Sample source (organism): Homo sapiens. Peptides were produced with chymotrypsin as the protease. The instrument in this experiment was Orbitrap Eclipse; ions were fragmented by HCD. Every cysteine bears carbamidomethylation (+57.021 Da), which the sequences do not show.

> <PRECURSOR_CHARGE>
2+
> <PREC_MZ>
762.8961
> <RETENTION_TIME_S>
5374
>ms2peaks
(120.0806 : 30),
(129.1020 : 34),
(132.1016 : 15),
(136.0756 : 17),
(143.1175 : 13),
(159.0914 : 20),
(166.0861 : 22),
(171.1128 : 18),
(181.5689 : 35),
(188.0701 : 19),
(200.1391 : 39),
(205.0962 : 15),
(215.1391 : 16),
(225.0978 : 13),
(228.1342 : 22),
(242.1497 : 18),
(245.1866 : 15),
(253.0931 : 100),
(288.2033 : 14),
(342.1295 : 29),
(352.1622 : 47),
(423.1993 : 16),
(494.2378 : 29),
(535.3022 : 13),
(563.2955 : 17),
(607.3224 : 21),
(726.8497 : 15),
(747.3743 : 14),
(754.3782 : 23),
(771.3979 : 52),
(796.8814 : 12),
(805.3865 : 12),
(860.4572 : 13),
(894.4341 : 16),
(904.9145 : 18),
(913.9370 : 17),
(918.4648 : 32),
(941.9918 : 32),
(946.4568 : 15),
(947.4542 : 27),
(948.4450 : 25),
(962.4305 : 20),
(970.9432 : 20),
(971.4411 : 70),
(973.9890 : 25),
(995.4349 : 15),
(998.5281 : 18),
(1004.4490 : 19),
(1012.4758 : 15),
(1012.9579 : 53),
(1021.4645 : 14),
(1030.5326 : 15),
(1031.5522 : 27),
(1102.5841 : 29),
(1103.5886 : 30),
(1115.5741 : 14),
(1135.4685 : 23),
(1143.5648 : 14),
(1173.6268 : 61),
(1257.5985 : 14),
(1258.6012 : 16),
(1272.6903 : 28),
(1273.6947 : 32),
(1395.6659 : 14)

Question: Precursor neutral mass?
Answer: Neutral mass: 1523.778 Da; formula: (m/z − 1.00728) × 2.

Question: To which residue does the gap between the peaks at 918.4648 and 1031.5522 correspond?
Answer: That is a gap of 113.0874, so it matches leucine or isoleucine (L/I) (residue mass 113.0841).

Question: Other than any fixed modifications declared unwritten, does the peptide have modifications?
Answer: Negative.

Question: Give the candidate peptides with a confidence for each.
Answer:
1. DHVAALFPGDVDRL 99%

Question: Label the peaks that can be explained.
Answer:
120.0806  imm(F)
132.1016  y1+
225.0978  a2+
242.1497  int. VAA
253.0931  b2+
288.2033  y2+
352.1622  b3+
423.1993  b4+
494.2378  b5+
607.3224  b6+
754.3782  b7+
771.3979  y7+
918.4648  y8+
1031.5522  y9+
1102.5841  y10+
1103.5886  y10+ isotope
1173.6268  y11+
1272.6903  y12+
1273.6947  y12+ isotope

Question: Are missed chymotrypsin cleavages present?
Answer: Yes; the enzyme missed 1, after L6.

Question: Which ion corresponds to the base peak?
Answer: What appears at m/z 253.0931 is b2+, namely the first 2 residues (DH), charge 1+.

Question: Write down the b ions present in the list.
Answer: b2, b3, b4, b5, b6 and b7.

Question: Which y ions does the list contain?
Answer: y1, y2, y7, y8, y9, y10, y11 and y12.